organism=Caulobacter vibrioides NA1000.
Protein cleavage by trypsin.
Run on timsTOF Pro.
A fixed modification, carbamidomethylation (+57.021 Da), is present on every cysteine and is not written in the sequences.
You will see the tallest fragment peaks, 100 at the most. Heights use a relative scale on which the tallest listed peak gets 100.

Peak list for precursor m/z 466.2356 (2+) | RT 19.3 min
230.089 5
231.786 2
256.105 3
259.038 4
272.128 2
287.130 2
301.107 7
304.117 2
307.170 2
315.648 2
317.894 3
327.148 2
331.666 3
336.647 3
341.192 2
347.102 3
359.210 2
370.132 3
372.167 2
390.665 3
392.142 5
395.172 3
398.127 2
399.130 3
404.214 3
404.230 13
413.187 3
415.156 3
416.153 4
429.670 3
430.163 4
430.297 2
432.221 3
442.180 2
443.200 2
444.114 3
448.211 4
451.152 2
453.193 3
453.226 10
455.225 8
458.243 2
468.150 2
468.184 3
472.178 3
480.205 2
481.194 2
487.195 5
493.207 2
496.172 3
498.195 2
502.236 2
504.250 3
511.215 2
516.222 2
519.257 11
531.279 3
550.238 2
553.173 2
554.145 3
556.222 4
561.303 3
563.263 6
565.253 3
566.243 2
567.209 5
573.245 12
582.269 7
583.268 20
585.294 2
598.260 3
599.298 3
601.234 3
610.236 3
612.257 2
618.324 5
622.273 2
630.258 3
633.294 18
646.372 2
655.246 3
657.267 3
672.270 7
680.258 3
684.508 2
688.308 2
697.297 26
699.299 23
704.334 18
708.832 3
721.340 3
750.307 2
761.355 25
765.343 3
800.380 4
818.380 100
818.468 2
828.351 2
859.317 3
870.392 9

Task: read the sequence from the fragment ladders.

From precursor m/z 466.2356 and charge 2+, the neutral mass comes to 930.457 Da.

y series, C-terminal residue first, counted from water plus a proton (19.018):
y? 404.230: +385.212 = a gap, left open
y? 519.257: +115.027 = D
y? 633.294: +114.037 = N
y? 704.334: +71.040 = A
y? 761.355: +57.021 = G
y? 818.380: +57.025 = G
Last y ion to MH+: 113.08 = L/I

Putting the steps together: LGGAND{385.212}. This is not a full sequence. L = Leu or Ile.

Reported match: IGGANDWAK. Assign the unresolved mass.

Gap 385.212 -> WAK (385.211)
Whole peptide: calculated 930.456 Da, measured 930.457.

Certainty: very high, 99%
Peak annotations: 818.380 (y8) | 697.297 (b7-NH3) | 761.355 (y7) | 704.334 (y6) | 633.294 (y5) | 404.230 (y3) | 519.257 (y4) | 487.195 (internal ANDW) | 800.380 (y8-H2O) | 416.153 (internal NDW) | 502.236 (y4-NH3) | 511.215 (b6-NH3)